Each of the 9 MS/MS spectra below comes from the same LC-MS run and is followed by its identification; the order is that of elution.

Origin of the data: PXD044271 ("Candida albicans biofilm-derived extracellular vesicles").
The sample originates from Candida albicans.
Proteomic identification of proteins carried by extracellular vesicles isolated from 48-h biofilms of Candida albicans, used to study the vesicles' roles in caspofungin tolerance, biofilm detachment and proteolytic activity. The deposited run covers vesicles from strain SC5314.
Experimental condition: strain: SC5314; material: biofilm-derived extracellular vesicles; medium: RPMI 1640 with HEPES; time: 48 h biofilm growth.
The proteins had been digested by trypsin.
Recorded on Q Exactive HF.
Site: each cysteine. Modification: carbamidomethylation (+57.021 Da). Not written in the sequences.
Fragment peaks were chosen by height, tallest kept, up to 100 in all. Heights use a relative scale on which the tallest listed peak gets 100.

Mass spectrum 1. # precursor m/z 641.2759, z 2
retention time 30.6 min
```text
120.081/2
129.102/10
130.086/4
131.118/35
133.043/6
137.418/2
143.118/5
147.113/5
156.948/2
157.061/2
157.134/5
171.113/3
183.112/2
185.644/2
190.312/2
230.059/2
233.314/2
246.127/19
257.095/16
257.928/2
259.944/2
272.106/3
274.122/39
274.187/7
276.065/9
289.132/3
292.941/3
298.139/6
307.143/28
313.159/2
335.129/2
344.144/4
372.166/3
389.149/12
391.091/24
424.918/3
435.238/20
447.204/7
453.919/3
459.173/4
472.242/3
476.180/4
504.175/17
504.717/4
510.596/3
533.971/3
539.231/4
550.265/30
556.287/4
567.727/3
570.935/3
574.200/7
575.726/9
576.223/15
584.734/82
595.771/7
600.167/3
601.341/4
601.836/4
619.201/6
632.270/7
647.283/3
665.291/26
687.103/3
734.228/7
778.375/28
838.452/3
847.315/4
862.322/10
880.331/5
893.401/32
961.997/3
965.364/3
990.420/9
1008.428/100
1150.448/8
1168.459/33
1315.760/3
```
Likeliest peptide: LCDDLDDKCK
Match confidence: 99%
Molecular formula: C50H84N14O21S2
Matched intensity: 75%
Backbone bonds with an ion: 9 of 9
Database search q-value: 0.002
Neutral mass: 1280.537 Da
Annotated peaks: y1-H2O 129.10, y1-NH3 130.09, imm C(cam) 133.04, y1 147.11, a2 246.13, b2 274.12, internal CD 276.07, y2-H2O 289.13, y2 307.14, internal DDL 344.14, b3 389.15, internal CDD 391.09, y3 435.24, y7 2+ 447.20, internal DDLD 459.17, internal LDDK 472.24, a4 476.18, b4 504.18, y8 2+ 504.72, y4 550.27, y9-H2O 2+ 575.73, y9-NH3 2+ 576.22, y9 2+ 584.73, parent-H2O 2+ 632.27, y5-H2O 647.28, y5 665.29, y6 778.38, b7 847.32, y7 893.40, y8-H2O 990.42, y8 1008.43, y9-H2O 1150.45, y9 1168.46

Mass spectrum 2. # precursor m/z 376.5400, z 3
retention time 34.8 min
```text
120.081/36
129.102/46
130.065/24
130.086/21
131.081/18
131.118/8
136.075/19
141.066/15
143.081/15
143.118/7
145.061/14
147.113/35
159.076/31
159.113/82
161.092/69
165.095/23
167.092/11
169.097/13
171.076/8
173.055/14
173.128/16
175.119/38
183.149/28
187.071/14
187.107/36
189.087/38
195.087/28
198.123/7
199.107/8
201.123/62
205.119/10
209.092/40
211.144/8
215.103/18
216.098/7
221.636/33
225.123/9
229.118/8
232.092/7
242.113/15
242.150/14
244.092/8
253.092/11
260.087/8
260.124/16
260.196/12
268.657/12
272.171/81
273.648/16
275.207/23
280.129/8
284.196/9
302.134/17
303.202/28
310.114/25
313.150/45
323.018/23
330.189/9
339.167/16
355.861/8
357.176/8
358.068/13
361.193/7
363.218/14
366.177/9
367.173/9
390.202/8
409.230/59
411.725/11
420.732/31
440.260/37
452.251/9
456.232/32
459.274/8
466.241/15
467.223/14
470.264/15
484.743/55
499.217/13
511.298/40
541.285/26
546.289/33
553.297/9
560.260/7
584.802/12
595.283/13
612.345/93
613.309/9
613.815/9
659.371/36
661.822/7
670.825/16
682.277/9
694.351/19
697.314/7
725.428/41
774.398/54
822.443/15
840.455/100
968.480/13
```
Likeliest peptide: TSVDLTAHGVK
Match confidence: 99%
Molecular formula: C48H82N14O17
Matched intensity: 29%
Backbone bonds with an ion: 8 of 10
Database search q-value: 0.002
Neutral mass: 1126.598 Da
Annotated peaks: y1-H2O 129.10, y1-NH3 130.09, y1 147.11, a2 161.09, b2-H2O 171.08, b2 189.09, internal SVD 302.13, y3 303.20, y7 2+ 363.22, internal TAHG 367.17, y8-H2O 2+ 411.73, y8 2+ 420.73, y4 440.26, y9 2+ 470.26, y5 511.30, y6 612.35, y7 725.43, y8-H2O 822.44, y8 840.46

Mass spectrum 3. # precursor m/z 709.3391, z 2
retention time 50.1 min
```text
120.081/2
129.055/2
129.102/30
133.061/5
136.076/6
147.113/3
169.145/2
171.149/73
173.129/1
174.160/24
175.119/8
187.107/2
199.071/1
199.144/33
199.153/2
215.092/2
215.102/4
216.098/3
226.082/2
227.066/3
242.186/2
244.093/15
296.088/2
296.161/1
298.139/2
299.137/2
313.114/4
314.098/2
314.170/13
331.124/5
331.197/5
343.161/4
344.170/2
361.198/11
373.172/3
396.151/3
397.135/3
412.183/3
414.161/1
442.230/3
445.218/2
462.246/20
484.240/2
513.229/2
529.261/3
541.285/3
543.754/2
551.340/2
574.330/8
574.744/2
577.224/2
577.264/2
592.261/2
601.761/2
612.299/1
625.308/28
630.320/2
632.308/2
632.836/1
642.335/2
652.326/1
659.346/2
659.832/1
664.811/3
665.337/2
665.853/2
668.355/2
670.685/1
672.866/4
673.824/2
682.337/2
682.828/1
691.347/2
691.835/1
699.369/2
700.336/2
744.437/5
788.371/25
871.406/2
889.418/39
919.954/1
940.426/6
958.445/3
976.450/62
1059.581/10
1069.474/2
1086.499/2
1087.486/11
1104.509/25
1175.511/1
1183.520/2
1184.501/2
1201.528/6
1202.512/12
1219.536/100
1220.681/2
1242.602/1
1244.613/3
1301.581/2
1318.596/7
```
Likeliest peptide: VVDQSTYYTWR
Match confidence: 99%
Molecular formula: C65H92N16O20
Matched intensity: 73%
Backbone bonds with an ion: 10 of 10
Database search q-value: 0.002
Neutral mass: 1416.664 Da
Annotated peaks: imm Y 136.08, a2 171.15, y1 175.12, internal VD-CO 187.11, b2 199.14, internal VD 215.10, internal QS 216.10, internal DQ 244.09, b3-H2O 296.16, internal DQS-H2O 313.11, b3 314.17, internal DQS 331.12, internal VDQ 343.16, y2-NH3 344.17, y2 361.20, b4 442.23, y6 2+ 445.22, y3 462.25, b5 529.26, y8-H2O 2+ 543.75, y9-NH3 2+ 601.76, b6-H2O 612.30, y4 625.31, parent-H2O 2+ 700.34, y5 788.37, y6-H2O 871.41, y6 889.42, y7-H2O 958.45, y7 976.45, y8-H2O 1086.50, y8-NH3 1087.49, y8 1104.51, y9-H2O 1201.53, y9-NH3 1202.51, y9 1219.54, y10-NH3 1301.58, y10 1318.60

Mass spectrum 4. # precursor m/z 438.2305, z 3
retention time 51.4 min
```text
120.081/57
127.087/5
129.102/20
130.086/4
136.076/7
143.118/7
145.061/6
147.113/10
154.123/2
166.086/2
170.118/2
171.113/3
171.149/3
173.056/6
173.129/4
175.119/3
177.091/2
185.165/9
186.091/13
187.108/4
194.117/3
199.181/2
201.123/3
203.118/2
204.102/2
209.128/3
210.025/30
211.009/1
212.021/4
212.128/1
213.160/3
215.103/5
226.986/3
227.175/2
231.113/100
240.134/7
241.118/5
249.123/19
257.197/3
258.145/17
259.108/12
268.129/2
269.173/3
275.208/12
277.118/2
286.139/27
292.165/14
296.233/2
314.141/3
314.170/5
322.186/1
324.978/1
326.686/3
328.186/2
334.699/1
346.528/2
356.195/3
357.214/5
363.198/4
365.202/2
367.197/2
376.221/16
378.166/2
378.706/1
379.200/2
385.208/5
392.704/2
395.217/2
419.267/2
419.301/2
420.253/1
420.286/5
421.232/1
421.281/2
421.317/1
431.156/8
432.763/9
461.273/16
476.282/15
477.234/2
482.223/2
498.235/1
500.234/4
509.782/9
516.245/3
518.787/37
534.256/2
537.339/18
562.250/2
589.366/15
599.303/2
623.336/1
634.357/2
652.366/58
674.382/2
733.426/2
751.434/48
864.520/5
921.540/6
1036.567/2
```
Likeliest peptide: EFN[Deamidated]GLVDVYKK
Match confidence: 99%
Molecular formula: C61H93N13O19
Matched intensity: 61%
Backbone bonds with an ion: 9 of 10
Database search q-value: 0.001
Neutral mass: 1311.670 Da
Annotated peaks: imm F 120.08, y1-H2O 129.10, y1-NH3 130.09, imm Y 136.08, internal GL-CO 143.12, internal N[Deamidated]G-CO 145.06, y1 147.11, internal GL 171.11, internal N[Deamidated]G 173.06, internal LV-CO 185.17, internal VD-CO 187.11, internal LV 213.16, internal VD 215.10, a2 249.12, y2-H2O 257.20, b2-H2O 259.11, y4 2+ 269.17, y2 275.21, b2 277.12, internal N[Deamidated]GL 286.14, internal YK 292.17, internal VDV 314.17, y5 2+ 326.69, internal LVD 328.19, y6 2+ 376.22, internal DVY 378.17, internal N[Deamidated]GLV 385.21, y10 3+ 395.22, b4-H2O 431.16, y7 2+ 432.76, y8 2+ 461.27, internal VDVY 477.23, y9-H2O 2+ 509.78, y9 2+ 518.79, a5 534.26, y4 537.34, b5 562.25, y5-H2O 634.36, y5 652.37, y6-H2O 733.43, y6 751.43, y7 864.52, y8 921.54, y9 1036.57

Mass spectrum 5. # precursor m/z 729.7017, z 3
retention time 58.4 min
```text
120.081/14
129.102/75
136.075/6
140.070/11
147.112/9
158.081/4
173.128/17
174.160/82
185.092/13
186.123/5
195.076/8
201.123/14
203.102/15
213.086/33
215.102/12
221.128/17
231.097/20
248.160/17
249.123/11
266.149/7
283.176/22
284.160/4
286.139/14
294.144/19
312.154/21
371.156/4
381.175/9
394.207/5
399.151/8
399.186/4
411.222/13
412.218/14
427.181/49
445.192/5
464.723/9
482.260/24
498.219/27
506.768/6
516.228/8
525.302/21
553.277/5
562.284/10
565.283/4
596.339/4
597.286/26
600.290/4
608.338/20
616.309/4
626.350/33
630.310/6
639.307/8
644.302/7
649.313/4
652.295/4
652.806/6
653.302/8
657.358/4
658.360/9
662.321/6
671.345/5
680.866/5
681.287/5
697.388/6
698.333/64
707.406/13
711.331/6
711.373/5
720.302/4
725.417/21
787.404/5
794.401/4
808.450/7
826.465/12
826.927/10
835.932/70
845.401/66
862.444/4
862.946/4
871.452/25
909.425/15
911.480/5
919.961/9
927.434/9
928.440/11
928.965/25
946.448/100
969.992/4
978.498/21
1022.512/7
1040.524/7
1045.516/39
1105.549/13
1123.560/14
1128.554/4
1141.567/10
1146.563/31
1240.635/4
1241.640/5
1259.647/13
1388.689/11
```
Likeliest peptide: ETVDAPGKELTVTFTDAYTK with an M+1 precursor
Match confidence: 99%
Molecular formula: C97H152N22O35
Matched intensity: 76%
Backbone bonds with an ion: 17 of 19
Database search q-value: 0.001
Neutral mass: 2186.083 Da (M+1 peak)
Annotated peaks: imm F 120.08, y1-H2O 129.10, imm Y 136.08, y1 147.11, internal TV-CO 173.13, internal GK 186.12, internal TV 201.12, a2 203.10, b2-H2O 213.09, internal VD 215.10, internal TF-CO 221.13, b2 231.10, y2 248.16, internal TF 249.12, internal PGK 283.18, internal VDA 286.14, b3-H2O 312.15, y3 411.22, internal PGKE 412.22, b4-H2O 427.18, b4 445.19, y8-H2O 2+ 464.72, y4 482.26, b5-H2O 498.22, b5 516.23, internal PGKEL 525.30, b11-H2O 2+ 562.28, y5 597.29, internal PGKELT 626.35, b7-H2O 652.30, b7-H2O 13C 653.30, b13 2+ 671.35, y6 698.33, y14 2+ 787.40, y15-H2O 2+ 826.93, y15 2+ 835.93, y7 845.40, y16-H2O 2+ 862.44, y16-H2O 2+ 13C 862.95, y16 2+ 871.45, b9-H2O 909.43, y17-H2O 2+ 919.96, b9 927.43, y8-H2O 928.44, y17 2+ 928.97, y8 946.45, y18-NH3 2+ 969.99, y18 2+ 978.50, b10-H2O 1022.51, b10 1040.52, y9 1045.52, b11-H2O 1123.56, y10-H2O 1128.55, b11 1141.57, y10 1146.56, b12 1240.64, y11-H2O 1241.64, y11 1259.65, y12 1388.69

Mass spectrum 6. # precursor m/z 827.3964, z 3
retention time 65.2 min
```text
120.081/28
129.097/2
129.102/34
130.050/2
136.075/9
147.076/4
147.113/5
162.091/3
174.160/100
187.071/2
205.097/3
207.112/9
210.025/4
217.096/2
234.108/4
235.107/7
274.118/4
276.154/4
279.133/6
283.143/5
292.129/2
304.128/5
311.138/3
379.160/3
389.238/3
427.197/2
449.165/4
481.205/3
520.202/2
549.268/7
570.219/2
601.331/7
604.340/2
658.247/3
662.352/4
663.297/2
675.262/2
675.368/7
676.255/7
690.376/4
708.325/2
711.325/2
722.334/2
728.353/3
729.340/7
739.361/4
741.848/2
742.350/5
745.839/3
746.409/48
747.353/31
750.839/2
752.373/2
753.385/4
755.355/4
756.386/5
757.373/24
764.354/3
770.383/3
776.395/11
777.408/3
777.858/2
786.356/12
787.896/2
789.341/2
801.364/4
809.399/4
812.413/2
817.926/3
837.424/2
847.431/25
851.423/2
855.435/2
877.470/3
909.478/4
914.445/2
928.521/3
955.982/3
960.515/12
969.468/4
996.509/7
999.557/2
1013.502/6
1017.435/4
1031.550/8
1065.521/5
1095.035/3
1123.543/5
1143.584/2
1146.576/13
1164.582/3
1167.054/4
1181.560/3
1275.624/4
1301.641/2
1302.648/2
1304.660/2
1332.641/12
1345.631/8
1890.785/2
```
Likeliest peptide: FSGYDYLYAVHVVDKPAYSASQ
Match confidence: 99%
Molecular formula: C116H162N26O35
Matched intensity: 19%
Backbone bonds with an ion: 11 of 21
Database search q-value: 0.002
Neutral mass: 2479.167 Da
Annotated peaks: imm F 120.08, y1-NH3 130.05, imm Y 136.08, y1 147.08, a2 207.11, b2-H2O 217.10, y2 234.11, b2 235.11, b3-H2O 274.12, b3 292.13, b5 570.22, b12 2+ 708.33, y15-NH3 2+ 809.40, y8 851.42, y17 2+ 955.98, y18 2+ 1013.50, y10 1065.52, y19 2+ 1095.04, y20 2+ 1123.54, y11-H2O 1146.58, y11 1164.58, y21 2+ 1167.05, y12 1301.64, y12 13C 1302.65

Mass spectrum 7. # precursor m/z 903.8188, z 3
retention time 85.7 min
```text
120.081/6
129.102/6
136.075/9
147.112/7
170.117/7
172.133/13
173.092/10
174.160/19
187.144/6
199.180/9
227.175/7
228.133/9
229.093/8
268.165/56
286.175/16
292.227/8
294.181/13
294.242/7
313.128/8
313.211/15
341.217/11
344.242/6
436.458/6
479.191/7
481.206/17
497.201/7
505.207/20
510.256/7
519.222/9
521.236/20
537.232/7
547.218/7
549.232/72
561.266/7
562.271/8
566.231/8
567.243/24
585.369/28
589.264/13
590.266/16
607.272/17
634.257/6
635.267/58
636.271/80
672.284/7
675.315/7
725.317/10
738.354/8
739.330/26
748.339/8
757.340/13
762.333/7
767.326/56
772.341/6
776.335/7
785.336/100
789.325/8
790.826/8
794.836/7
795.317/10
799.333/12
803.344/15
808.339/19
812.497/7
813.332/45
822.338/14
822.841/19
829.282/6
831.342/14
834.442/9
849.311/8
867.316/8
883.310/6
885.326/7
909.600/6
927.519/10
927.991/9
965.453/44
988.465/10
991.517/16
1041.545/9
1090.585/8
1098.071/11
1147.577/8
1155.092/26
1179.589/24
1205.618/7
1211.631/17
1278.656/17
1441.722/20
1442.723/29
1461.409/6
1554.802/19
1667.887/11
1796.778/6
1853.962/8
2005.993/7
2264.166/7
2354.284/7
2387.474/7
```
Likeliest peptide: ATLLNNVQWLIYVTLPDKDTDFK with an M+2 precursor
Match confidence: 99%
Molecular formula: C126H195N29O37
Matched intensity: 28%
Backbone bonds with an ion: 15 of 22
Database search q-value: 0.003
Neutral mass: 2708.435 Da (M+2 peak)
Annotated peaks: imm F 120.08, y1-H2O 129.10, imm Y 136.08, y1 147.11, b2 173.09, b3-H2O 268.17, b3 286.18, y2 294.18, internal LLN 341.22, y4 510.26, y5-H2O 607.27, internal PDKDTD 672.28, y14 2+ 834.44, y8 965.45, y16 2+ 991.52, b19-H2O 2+ 1090.59, y18 2+ 1098.07, y19 2+ 1155.09, y10 1179.59, y20 2+ 1211.63, y11 1278.66, y12 1441.72, y12 13C 1442.72, y13 1554.80, y14 1667.89, y15 1853.96

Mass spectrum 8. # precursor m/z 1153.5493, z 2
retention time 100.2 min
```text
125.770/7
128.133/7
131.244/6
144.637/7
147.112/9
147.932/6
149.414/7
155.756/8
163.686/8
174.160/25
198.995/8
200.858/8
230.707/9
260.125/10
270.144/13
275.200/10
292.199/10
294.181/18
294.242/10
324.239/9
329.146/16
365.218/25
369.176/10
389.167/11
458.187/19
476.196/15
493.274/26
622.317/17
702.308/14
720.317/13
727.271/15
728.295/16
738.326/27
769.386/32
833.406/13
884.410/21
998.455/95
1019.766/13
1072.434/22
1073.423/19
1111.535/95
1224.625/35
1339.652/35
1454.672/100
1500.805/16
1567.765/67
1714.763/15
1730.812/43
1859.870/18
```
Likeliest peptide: VSTGTEYIDDIINDFEQAFK with an M+1 precursor
Match confidence: 99%
Molecular formula: C103H153N23O37
Matched intensity: 70%
Backbone bonds with an ion: 15 of 19
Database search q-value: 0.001
Neutral mass: 2305.084 Da (M+1 peak)
Annotated peaks: y1 147.11, internal TGT 260.13, b3-H2O 270.14, y2 294.18, internal EQA 329.15, y3 365.22, internal TGTE 389.17, y4 493.27, y5 622.32, b7-H2O 720.32, b7 738.33, y6 769.39, b8-H2O 833.41, y7 884.41, y8 998.46, y9 1111.54, y10 1224.63, y11 1339.65, y12 1454.67, y13 1567.77, y14 1730.81, y15 1859.87

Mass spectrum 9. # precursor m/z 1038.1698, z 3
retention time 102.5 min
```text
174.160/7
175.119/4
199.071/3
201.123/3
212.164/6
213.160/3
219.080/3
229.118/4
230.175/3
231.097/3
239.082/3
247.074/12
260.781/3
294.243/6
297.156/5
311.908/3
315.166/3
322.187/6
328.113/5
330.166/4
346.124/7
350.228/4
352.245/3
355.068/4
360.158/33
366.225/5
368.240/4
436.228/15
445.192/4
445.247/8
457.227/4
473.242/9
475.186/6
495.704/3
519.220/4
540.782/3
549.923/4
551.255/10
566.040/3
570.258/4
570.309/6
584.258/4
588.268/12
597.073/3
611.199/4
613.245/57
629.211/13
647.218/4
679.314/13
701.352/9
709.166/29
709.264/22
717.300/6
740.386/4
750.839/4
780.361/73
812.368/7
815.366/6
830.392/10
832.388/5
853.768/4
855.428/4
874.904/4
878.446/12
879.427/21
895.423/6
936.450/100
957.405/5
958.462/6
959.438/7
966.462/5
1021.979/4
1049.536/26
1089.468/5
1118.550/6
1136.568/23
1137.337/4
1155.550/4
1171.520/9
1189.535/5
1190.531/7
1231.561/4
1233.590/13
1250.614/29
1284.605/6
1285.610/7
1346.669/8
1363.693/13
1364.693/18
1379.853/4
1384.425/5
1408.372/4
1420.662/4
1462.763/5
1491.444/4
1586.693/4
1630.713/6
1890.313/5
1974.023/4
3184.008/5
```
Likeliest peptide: MDLIDLEEETIDTEVLNSLGVTQDNFR with an M+3 precursor
Match confidence: 99%
Molecular formula: C132H213N33O51S
Matched intensity: 61%
Backbone bonds with an ion: 21 of 26
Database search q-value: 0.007
Neutral mass: 3111.488 Da (M+3 peak)
Annotated peaks: y1 175.12, internal SL 201.12, internal VL 213.16, a2 219.08, internal DL 229.12, internal ET 231.10, b2 247.07, internal LNS-H2O 297.16, internal LNS 315.17, y2 322.19, internal DTE-H2O 328.11, internal TID 330.17, internal DTE 346.12, b3 360.16, y3 436.23, internal DTEV 445.19, a4 445.25, internal DLID 457.23, b4 473.24, y4 551.26, b5-H2O 570.26, b5 588.27, y5 679.31, b6 701.35, y6 780.36, b7 830.39, y7 879.43, y8 936.45, b8 959.44, y9 1049.54, y10-H2O 1118.55, y10 1136.57, b10-H2O 1171.52, b10 1189.54, b10 13C 1190.53, y11-NH3 1233.59, y11 1250.61, b11-H2O 1284.61, b11-H2O 13C 1285.61, y12-NH3 1346.67, y12 1363.69, y12 13C 1364.69, y13 1462.76